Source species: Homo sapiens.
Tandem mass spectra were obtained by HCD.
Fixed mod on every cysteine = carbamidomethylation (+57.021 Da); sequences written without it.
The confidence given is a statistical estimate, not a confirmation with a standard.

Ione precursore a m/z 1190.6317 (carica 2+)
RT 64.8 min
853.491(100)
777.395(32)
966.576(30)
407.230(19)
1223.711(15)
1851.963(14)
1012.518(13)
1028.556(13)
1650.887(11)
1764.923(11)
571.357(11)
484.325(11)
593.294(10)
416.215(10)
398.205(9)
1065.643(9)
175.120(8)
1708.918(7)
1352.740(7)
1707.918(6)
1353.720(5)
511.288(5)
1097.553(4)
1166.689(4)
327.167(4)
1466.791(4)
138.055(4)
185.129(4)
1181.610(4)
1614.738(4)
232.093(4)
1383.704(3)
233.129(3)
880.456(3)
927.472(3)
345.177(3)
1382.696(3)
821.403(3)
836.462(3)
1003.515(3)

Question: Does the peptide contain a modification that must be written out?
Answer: None.

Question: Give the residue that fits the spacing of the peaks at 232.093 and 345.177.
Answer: The observed gap, 113.084, agrees with the residue mass of leucine or isoleucine (L/I), 113.084.

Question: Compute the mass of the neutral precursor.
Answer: 2379.249 Da, obtained as 2 × (m/z − 1.00728).

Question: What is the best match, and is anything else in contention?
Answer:
1. SGSLALSGGPSNEGTVLPGQSPVLR: confident

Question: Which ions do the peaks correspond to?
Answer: y8 = 853.491, y9 = 966.576, y12 = 1223.711, y19 = 1851.963, y16 = 1650.887, y18 = 1764.923, y5 = 571.357, y4 = 484.325, b5 = 416.215, b5-H2O = 398.205, y10 = 1065.643, y1 = 175.120, y17 13C = 1708.918, y17 = 1707.918, b6-H2O = 511.288, y11 = 1166.689, b4-H2O = 327.167, y14 = 1466.791, int. LA = 185.129, b3 = 232.093, b4 = 345.177, y8-NH3 = 836.462

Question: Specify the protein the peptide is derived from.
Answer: Polypyrimidine tract-binding protein 3 (PTBP3, O95758), residues 159 to 183.